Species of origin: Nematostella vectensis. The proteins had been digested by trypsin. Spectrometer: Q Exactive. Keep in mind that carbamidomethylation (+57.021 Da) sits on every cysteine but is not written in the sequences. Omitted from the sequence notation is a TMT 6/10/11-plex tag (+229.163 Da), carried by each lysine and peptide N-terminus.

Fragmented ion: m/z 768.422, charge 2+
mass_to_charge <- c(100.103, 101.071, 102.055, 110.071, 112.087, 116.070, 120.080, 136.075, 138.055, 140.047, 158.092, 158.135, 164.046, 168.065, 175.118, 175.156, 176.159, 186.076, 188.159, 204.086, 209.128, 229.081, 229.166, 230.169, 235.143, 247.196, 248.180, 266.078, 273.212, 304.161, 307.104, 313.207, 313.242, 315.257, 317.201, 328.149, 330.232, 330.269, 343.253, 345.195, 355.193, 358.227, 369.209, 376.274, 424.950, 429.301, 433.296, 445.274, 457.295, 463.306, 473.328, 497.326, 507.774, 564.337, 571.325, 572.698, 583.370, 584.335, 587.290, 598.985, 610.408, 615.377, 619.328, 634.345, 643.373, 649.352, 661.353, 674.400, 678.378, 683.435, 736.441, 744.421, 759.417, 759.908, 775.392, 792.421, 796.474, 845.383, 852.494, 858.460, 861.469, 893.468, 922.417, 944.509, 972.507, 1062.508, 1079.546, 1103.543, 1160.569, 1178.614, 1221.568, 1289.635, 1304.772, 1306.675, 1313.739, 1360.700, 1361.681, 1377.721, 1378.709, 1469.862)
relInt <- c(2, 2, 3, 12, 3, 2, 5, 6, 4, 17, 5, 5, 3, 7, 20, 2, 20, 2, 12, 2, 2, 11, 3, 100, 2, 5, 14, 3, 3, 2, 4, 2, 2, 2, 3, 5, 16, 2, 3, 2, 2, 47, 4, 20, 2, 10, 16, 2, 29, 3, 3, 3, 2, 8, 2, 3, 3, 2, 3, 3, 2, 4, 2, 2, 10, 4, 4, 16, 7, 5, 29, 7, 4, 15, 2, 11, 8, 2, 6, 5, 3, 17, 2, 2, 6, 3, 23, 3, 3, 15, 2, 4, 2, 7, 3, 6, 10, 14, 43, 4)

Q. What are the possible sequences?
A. QVWTNNMGK 0.99

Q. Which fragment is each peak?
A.
101.071 → imm(Q)
230.169 → tag ion
330.232 → a1
358.227 → b1
376.274 → y1
429.301 → a2
433.296 → y2
457.295 → b2
564.337 → y3
615.377 → a3
643.373 → b3
661.353 → y4-NH3
678.378 → y4
744.421 → b4
759.417 → prec-H2O++
759.908 → prec-NH3++
775.392 → y5-NH3
792.421 → y5
858.460 → b5
893.468 → y6
944.509 → a6
972.507 → b6
1079.546 → y7
1103.543 → b7
1160.569 → b8
1178.614 → y8

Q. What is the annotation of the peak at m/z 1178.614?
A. m/z 1178.614 is y8: the last 8 residues (VWTNNMGK), charge 1+.

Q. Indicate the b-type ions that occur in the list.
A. b1, b2, b3, b4, b5, b6, b7 and b8.

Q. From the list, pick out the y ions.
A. y1, y2, y3, y4, y5, y6, y7 and y8.